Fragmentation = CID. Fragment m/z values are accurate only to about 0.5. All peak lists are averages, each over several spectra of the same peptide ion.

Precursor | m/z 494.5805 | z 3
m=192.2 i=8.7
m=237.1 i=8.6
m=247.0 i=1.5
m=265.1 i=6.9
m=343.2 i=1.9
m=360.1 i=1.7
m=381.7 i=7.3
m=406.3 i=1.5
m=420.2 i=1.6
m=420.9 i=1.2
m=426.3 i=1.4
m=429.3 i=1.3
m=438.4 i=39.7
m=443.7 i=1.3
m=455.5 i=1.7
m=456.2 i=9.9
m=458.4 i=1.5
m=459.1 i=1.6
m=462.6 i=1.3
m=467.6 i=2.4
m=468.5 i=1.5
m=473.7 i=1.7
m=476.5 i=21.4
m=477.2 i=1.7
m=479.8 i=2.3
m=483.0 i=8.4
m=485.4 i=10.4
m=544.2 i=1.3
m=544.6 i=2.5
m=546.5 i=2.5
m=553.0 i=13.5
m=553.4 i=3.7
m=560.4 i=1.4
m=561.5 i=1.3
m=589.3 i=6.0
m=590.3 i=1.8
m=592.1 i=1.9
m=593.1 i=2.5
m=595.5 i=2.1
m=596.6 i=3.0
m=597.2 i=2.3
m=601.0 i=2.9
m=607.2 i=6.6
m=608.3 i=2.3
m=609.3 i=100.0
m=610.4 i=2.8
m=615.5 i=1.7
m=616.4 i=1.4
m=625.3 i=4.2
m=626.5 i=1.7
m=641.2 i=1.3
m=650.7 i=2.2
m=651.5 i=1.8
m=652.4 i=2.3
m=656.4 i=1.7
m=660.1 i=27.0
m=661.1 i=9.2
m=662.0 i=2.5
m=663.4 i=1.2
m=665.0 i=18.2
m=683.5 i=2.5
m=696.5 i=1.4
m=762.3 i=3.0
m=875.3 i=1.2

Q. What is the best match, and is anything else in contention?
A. YTLNDIHESVYK
Confidence: firm, 99%

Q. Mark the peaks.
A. {"y10++": 609.3, "y7++": 438.4, "y11++": 660.1, "y9++": 553.0, "a2": 237.1, "y6++": 381.7, "b2": 265.1, "b5-H2O": 589.3, "y5": 625.3, "y6": 762.3, "b5-H2O M+1": 590.3}

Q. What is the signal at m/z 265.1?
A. The signal at m/z 265.1 corresponds to b2, namely the first 2 residues (YT), charge 1+.

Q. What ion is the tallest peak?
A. The ion observed at m/z 609.3 is y10++. It represents the last 10 residues (LNDIHESVYK), charge 2+.

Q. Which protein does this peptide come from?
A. Nucleoporin pom152 (pom152, O94385), residues 1014 to 1025.